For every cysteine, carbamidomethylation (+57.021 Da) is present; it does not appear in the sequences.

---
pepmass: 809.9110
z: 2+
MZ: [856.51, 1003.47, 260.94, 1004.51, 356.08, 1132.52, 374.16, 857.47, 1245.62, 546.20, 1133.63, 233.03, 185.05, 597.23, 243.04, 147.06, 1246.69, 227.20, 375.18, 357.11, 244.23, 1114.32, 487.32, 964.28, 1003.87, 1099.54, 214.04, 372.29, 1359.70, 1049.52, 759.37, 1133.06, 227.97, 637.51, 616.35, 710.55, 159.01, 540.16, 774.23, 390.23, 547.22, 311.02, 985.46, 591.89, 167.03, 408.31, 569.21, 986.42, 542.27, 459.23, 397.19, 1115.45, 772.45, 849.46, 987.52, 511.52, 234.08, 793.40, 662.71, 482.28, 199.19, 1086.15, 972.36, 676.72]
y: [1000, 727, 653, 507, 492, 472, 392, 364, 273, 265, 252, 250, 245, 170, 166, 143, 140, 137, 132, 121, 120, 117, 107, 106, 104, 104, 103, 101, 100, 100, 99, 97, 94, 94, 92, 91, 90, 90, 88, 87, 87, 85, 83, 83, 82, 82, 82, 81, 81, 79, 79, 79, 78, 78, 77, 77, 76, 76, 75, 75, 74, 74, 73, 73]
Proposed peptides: {"EMLLEFPNVGNDLK": 0.99}
Mods: none | Explained intensity: 58%
What each peak is: y(1) 147.06 | a(2) 233.03 | b(2)-H2O 243.04 | b(2) 260.94 | b(3)-H2O 356.08 | b(3)-H2O iso1 357.11 | b(3) 374.16 | y(3) 375.18 | a(4) 459.23 | b(4) 487.32 | y(5) 546.20 | y(5) iso1 547.22 | b(5) 616.35 | y(7) 759.37 | y(8) 856.51 | y(8) iso1 857.47 | y(9)-H2O 985.46 | y(9) 1003.47 | y(10) 1132.52 | y(11) 1245.62 | y(11) iso1 1246.69 | b(12) 1359.70

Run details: The material is from Arabidopsis thaliana. Conditions of this sample: material: seedlings (2-week-old); extract: anti-GFP immunoprecipitate. The proteins underwent trypsin digestion. Acquired on Orbitrap Fusion. Fragments were measured at unit resolution, so match them within 0.5 m/z.